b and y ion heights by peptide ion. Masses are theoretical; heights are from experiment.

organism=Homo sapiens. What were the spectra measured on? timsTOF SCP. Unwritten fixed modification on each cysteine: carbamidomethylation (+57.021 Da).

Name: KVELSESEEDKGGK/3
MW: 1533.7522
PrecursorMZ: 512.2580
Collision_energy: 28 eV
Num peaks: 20
228.17 71 b(2)
261.16 33 y(3)
357.21 36 b(3)
389.25 49 y(4)
425.20 73 y(8) 2+
470.30 53 b(4)
504.28 100 y(5)
557.33 72 b(5)
589.78 49 y(11) 2+
633.32 44 y(6)
654.30 62 y(12) 2+
686.37 27 b(6)
703.84 12 y(13) 2+
762.36 51 y(7)
773.40 60 b(7)
849.39 34 y(8)
902.45 39 b(8)
978.44 40 y(9)
1031.49 17 b(9)
1065.47 39 y(10)

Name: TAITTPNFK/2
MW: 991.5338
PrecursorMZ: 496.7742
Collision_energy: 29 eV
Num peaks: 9
286.18 56 b(3)
294.18 36 y(2)
387.22 41 b(4)
408.22 37 y(3)
488.27 27 b(5)
505.28 94 y(4)
606.32 73 y(5)
707.37 100 y(6)
820.46 98 y(7)

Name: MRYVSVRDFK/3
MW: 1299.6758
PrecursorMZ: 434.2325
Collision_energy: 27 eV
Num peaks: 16
288.15 25 b(2)
294.18 50 y(2)
376.21 25 y(6) 2+
446.74 30 b(7) 2+
451.21 29 b(3)
504.26 100 b(8) 2+
507.27 28 y(8) 2+
550.28 5 b(4)
565.31 17 y(4)
577.79 20 b(9) 2+
585.32 15 y(9) 2+
637.31 15 b(5)
664.38 14 y(5)
736.38 13 b(6)
751.41 20 y(6)
850.48 15 y(7)

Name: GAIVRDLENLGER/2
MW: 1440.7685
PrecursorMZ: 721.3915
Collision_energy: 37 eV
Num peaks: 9
341.22 73 b(4)
474.27 100 y(4)
497.32 78 b(5)
588.31 78 y(5)
612.35 47 b(6)
717.35 41 y(6)
830.44 42 y(7)
854.47 53 b(8)
945.46 40 y(8)

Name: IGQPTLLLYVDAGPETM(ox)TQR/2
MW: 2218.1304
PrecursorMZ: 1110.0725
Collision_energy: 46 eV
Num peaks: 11
404.23 58 y(3)
551.26 72 y(4)
610.36 56 b(6)
723.44 62 b(7)
836.52 66 b(8)
935.43 45 y(8)
999.59 100 b(9)
1006.46 50 y(9)
1098.66 75 b(10)
1121.49 67 y(10)
1220.56 56 y(11)

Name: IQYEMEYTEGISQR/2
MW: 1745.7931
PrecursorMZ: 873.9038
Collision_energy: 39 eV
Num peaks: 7
242.15 100 b(2)
390.21 52 y(3)
534.26 99 b(4)
560.32 67 y(5)
689.36 68 y(6)
953.47 41 y(8)
1357.60 9 b(11)

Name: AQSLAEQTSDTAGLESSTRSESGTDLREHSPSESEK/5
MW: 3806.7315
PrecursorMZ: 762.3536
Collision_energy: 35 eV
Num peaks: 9
287.14 98 b(3)
471.26 96 b(5)
600.30 40 b(6)
649.82 100 y(11) 2+
728.36 43 b(7)
786.37 80 y(14) 2+
829.88 74 y(15) 2+
900.41 31 y(8)
1075.50 55 b(21) 2+

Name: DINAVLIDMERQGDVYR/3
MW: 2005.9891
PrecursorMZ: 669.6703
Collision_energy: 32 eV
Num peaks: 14
343.16 83 b(3)
414.20 42 b(4)
437.25 64 y(3)
513.27 36 b(5)
577.27 64 y(9) 2+
634.79 55 y(10) 2+
691.33 48 y(11) 2+
747.87 83 y(12) 2+
797.41 71 y(13) 2+
832.92 54 y(14) 2+
889.95 100 y(15) 2+
1114.54 6 b(10)
1270.65 6 b(11)
1381.65 6 y(11)

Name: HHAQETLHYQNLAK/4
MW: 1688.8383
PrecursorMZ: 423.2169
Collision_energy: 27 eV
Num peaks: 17
237.61 65 b(4) 2+
275.13 90 b(2)
346.16 6 b(3)
409.20 53 b(7) 2+
437.23 85 y(7) 2+
445.28 34 y(4)
477.73 50 b(8) 2+
493.77 100 y(8) 2+
544.30 83 y(9) 2+
573.34 42 y(5)
623.29 32 b(10) 2+
672.85 42 y(11) 2+
680.31 37 b(11) 2+
704.31 91 b(6)
772.37 66 b(13) 2+
817.40 19 b(7)
873.46 27 y(7)

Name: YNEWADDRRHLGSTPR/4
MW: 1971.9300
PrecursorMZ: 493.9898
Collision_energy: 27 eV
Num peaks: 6
278.11 97 b(2)
517.27 91 y(5)
630.36 100 y(6)
655.34 11 y(11) 2+
767.42 65 y(7)
851.39 38 b(14) 2+